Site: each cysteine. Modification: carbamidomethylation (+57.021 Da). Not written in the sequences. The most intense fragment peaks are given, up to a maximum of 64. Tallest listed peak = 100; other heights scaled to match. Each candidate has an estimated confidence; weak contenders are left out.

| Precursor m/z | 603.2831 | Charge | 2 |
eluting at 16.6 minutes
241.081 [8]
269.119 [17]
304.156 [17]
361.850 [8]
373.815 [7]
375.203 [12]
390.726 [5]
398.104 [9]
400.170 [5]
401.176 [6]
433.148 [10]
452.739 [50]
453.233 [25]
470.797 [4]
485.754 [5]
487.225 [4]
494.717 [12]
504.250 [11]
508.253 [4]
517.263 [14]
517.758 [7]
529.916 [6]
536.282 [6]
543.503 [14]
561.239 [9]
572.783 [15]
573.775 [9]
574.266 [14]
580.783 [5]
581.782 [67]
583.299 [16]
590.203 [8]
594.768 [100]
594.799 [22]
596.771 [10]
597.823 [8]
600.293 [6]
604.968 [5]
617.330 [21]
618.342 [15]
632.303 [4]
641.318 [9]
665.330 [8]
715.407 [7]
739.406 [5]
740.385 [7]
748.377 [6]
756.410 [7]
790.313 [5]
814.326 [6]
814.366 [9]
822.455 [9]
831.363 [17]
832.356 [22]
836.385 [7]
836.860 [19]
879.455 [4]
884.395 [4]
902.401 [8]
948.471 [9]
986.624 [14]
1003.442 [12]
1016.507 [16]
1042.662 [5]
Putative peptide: [Carbamyl]-EEMRLEAER
ID confidence: 75%
Close rivals: none found
Precursor neutral mass: 1204.552 Da
Assigned peaks:
mz,ion
304.156,y2
375.203,y3
433.148,b3
452.739,y7²⁺
487.225,y4-NH3
504.250,y4
508.253,y8-H2O²⁺
517.263,y8²⁺
594.768,parent-NH3²⁺
600.293,y5-NH3
617.330,y5
756.410,y6-NH3
814.326,b6-NH3
831.363,b6
884.395,b7-H2O
902.401,b7
1016.507,y8-NH3

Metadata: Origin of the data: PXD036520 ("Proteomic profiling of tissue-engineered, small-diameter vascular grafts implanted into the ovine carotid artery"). Taxon: Ovis aries. Digestion was done with trypsin. MS/MS acquired on timsTOF Pro.